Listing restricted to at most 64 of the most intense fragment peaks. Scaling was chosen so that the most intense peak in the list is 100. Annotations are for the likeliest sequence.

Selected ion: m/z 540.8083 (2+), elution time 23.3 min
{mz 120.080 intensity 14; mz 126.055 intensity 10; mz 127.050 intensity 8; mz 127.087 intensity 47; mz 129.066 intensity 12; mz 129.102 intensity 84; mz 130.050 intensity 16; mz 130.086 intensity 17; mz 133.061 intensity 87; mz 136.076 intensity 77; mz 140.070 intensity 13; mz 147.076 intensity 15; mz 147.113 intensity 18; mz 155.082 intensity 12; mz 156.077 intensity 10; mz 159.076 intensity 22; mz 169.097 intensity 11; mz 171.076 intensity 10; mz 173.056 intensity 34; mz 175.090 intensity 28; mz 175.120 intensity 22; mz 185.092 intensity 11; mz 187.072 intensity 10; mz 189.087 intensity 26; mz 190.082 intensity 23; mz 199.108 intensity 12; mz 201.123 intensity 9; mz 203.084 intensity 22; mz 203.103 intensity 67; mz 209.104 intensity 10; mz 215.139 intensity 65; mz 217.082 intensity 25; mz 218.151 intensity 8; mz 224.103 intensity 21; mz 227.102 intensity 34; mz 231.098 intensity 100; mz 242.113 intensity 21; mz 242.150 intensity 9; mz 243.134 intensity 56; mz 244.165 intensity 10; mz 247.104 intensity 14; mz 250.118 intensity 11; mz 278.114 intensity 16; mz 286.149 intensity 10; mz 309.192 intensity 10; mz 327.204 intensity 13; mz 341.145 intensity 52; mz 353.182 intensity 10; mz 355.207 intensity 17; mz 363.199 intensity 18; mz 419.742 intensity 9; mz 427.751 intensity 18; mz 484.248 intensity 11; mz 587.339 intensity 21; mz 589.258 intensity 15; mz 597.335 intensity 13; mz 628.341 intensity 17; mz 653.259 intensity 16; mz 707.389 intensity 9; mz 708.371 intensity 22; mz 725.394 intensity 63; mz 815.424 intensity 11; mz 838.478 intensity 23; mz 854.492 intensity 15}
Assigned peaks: 129.102: y1-H2O; 130.086: y1-NH3; 147.113: y1; 201.123: y2-NH3; 215.139: a2; 218.151: y2; 243.134: b2; 355.207: y3; 363.199: y6++; 419.742: y7++; 484.248: y4; 597.335: y5; 707.389: y6-H2O; 708.371: y6-NH3; 725.394: y6; 838.478: y7
Interpretation: LEIQLEHAK (near certain, 99%)
Chemical formula: C48H81N13O15; Mass error: +4.2 ppm; Bonds covered: 7 of 8; Protein: Electrogenic aspartate/glutamate antiporter SLC25A13, mitochondrial (Slc25a13, Q9QXX4); Residues: 156-164; Organism: Mus musculus; Neutral mass: 1079.602 Da; Cleavage: one end was not made by the enzyme

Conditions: Organism(s): Mus musculus. Sample details: material: kidney mitochondrial membranes; genotype: Ndufs4 knockout (-/-); health: Leigh syndrome model; time: age 4-5 weeks. The proteins had been digested by trypsin. Mass spectrometer: Q Exactive HF. Fragmentation method: HCD.